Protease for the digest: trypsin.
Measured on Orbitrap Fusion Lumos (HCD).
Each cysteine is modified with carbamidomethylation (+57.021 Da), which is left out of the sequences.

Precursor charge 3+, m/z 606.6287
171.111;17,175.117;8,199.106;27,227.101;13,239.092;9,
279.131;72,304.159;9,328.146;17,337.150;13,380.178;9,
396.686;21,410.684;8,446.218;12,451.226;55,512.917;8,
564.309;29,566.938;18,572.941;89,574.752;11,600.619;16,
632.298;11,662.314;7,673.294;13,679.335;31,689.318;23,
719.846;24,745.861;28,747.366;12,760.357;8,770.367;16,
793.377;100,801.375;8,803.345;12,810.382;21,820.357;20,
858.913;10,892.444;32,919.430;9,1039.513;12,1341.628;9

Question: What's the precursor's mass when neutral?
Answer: 1816.864 Da, found by subtracting 1.00728 from the m/z and multiplying the difference by 3.

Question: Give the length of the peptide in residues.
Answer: Peptide length = 15 residues.

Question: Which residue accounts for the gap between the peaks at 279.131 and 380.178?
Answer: Gap of 101.047 observed, consistent with residue mass 101.048 for threonine (T).

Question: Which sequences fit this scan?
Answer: TPELNLDQFHDKTPY (99%)

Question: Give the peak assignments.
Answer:
  279.131 y2+
  380.178 y3+
  760.357 y6+
  632.298 y10++
  689.318 y11++
  745.861 y12++
  810.382 y13++
  858.913 y14++
  572.941 y14+++
  199.106 b2+
  328.146 b3+
  719.846 b12++
  770.367 b13++
  801.375 y13-H2O++
  171.111 a2+
  600.619 precursor-H2O+++